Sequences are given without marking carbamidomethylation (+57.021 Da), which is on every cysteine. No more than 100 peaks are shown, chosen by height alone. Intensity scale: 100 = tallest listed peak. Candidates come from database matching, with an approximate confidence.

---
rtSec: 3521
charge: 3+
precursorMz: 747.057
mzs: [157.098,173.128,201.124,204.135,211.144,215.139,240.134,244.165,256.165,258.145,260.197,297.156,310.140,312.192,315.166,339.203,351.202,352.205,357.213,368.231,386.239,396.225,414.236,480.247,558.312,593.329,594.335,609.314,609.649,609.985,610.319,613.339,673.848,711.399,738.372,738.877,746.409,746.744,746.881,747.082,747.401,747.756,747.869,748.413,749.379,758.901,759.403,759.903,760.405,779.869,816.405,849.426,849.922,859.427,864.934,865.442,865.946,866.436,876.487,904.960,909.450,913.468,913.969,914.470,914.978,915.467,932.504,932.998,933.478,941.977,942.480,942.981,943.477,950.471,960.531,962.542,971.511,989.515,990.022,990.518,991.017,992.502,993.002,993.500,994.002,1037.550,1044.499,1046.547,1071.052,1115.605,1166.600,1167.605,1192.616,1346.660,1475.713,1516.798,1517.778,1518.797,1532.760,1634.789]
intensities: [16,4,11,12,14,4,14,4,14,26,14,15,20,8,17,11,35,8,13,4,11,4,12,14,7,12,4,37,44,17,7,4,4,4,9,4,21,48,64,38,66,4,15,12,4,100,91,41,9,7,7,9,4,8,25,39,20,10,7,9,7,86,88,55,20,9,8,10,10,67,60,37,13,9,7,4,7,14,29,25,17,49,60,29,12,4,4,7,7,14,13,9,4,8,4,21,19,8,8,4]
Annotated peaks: 204.135: y2 | 351.202: y3 | 480.247: y4 | 593.329: y5 | 876.487: y8 | 1192.616: y10 | 1516.798: y13 | 758.901: y13 2+ | 816.405: y14 2+ | 864.934: y15 2+ | 913.468: y16 2+ | 941.977: y17 2+ | 992.502: y18 2+ | 157.098: b2 | 256.165: b3 | 357.213: b4 | 414.236: b5 | 904.960: y16-NH3 2+ | 339.203: b4-H2O | 396.225: b5-H2O | 1346.660: b13-NH3 | 386.239: a5 | 173.128: int(VT-CO) | 201.124: int(VT) | 240.134: int(GVT-H2O) | 258.145: int(GVT) | 310.140: int(PPD) | 315.166: int(GVTG) | 738.372: int(PQVRCP) | 352.205: y3 iso1 | 594.335: y5 iso1 | 759.403: y13 2+ iso1 | 759.903: y13 2+ iso2 | 760.405: y13 2+ iso3 | 865.442: y15 2+ iso1 | 865.946: y15 2+ iso2 | 913.969: y16 2+ iso1 | 914.470: y16 2+ iso2 | 914.978: y16 2+ iso3 | 942.480: y17 2+ iso1 | 942.981: y17 2+ iso2 | 943.477: y17 2+ iso3 | 993.002: y18 2+ iso1 | 993.500: y18 2+ iso2 | 994.002: y18 2+ iso3
Proposed peptides:
- VGVTGPPDPQVRCPSVIEFGK (prob. 0.99)
Modified residues: only the fixed ones
Theoretical neutral mass: 2238.1467 Da
Explained intensity: 62%
Bonds covered: 13 of 20
Source protein: Histone acetyltransferase KAT6A (KAT6A, Q92794)
Position in protein: 496-516
Species: Homo sapiens
Observed mass: 2238.149 Da

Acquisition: Origin (species): Homo sapiens. Conditions of this sample: strain: U2OS; treatment: hydroxyurea; time: 24 h; extract: His10-SUMO-2 conjugate purification (denaturing). Proteins were digested with trypsin. Fragmentation by HCD.